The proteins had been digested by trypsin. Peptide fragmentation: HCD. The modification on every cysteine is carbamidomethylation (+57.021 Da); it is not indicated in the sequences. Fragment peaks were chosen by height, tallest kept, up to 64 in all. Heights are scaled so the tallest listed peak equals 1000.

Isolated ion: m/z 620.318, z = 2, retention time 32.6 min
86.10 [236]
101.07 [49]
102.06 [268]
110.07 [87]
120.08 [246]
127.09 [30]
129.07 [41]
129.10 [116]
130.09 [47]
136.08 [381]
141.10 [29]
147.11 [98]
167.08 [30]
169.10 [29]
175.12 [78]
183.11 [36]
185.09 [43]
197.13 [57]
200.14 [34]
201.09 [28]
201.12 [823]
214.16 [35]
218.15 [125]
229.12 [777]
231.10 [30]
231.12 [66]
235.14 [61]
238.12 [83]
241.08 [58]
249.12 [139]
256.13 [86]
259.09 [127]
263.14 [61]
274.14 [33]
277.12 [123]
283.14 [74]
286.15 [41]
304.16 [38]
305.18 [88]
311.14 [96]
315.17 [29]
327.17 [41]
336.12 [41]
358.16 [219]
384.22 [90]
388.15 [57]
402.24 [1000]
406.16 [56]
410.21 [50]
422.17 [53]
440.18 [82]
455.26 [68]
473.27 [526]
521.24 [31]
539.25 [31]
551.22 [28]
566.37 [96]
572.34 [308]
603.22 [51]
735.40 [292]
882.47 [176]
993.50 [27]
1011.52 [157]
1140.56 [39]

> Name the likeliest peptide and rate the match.
VEEFYVAPSAK
Confidence in the match: 99%

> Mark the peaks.
102.06 imm E, 120.08 imm F, 129.10 y1-H2O, 130.09 y1-NH3, 136.08 imm Y, 141.10 internal-AP-CO, 147.11 y1, 167.08 internal-PS-H2O, 169.10 internal-AP, 185.09 internal-PS, 200.14 y2-H2O, 201.12 a2, 218.15 y2, 229.12 b2, 231.10 internal-EE-CO, 235.14 internal-YV-CO, 238.12 internal-APS-H2O, 241.08 internal-EE-H2O, 249.12 internal-EF-CO, 256.13 internal-APS, 259.09 internal-EE, 263.14 internal-YV, 277.12 internal-EF, 283.14 internal-FY-CO, 305.18 y3, 311.14 internal-FY, 327.17 internal-APSA, 358.16 b3, 384.22 y4-H2O, 388.15 internal-EEF-H2O, 402.24 y4, 406.16 internal-EEF, 410.21 internal-FYV, 422.17 internal-EFY-H2O, 440.18 internal-EFY, 455.26 y5-H2O, 473.27 y5, 539.25 internal-EFYV, 572.34 y6, 735.40 y7, 882.47 y8, 993.50 y9-H2O, 1011.52 y9, 1140.56 y10